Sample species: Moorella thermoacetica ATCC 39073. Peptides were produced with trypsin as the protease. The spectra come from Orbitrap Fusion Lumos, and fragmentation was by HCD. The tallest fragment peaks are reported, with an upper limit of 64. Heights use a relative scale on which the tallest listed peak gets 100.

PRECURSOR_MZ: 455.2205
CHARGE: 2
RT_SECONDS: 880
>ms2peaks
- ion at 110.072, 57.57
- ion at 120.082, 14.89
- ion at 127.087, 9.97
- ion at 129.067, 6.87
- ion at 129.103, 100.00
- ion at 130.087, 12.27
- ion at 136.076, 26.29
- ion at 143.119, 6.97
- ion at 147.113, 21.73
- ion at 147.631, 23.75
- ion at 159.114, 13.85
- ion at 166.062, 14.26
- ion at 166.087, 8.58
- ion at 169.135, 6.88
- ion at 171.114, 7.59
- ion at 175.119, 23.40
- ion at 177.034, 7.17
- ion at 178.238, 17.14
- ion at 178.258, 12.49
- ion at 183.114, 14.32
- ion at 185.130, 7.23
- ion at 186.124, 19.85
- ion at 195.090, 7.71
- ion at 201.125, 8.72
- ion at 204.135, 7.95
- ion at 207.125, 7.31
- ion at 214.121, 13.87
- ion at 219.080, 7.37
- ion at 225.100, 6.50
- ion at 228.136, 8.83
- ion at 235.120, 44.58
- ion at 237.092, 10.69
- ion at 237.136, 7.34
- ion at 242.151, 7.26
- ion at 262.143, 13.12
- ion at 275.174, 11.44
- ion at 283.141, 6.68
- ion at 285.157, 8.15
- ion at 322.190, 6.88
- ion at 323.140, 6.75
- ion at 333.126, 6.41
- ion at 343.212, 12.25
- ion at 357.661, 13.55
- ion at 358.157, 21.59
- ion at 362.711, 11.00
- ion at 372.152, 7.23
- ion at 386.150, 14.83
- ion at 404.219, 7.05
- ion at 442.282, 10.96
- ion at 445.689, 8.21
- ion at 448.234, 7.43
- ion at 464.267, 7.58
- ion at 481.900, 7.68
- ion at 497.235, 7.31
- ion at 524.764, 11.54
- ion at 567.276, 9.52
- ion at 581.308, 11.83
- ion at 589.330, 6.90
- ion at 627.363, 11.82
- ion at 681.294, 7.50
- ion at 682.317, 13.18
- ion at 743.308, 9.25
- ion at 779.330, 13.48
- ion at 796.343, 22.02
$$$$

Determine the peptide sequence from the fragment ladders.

In neutral form, the 2+ precursor at m/z 455.2205 has a mass of 908.426 Da.

y series, reading in from the C-terminus, initial value water plus a proton (19.018):
y1 147.113: +128.095 = K
y2 204.135: +57.022 = G
y3 275.174: +71.039 = A
y4 404.219: +129.045 = E
y5 567.276: +163.057 = Y
y6 682.317: +115.041 = D
y7 796.343: +114.026 = N
From the final y ion to the whole peptide (MH+): 113.09 = L/I

The match is the peptide INDYEAGK. Its calculated mass is 908.424 Da. These steps cannot tell L from I.

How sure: very strong
Annotated peaks:
y1-H2O: 129.103
y1-NH3: 130.087
immonium Y: 136.076
y1: 147.113
y2-H2O: 186.124
y2: 204.135
b2: 228.136
y3: 275.174
y4: 404.219
y5: 567.276
y6: 682.317
y7-NH3: 779.330
y7: 796.343